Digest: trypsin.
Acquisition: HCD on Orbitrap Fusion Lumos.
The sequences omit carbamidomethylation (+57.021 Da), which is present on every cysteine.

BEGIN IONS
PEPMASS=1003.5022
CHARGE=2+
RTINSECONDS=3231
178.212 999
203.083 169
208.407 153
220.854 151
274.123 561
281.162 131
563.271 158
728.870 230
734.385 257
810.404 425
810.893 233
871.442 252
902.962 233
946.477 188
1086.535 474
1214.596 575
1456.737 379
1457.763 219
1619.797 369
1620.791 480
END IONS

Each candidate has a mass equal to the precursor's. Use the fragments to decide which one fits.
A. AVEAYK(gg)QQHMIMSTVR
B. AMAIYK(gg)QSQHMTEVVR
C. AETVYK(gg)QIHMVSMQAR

Candidate B. For the b and y ions, the match counts are 0 for A, 10 for B and 0 for C.

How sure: almost certain
Peak identities:
- 203.083: b2+
- 274.123: b3+
- 728.870: y11++
- 734.385: y6+
- 810.404: y12++
- 871.442: y7+
- 1086.535: y9+
- 1214.596: y10+
- 1456.737: y11+
- 1619.797: y12+
- 1620.791: y12+ isotope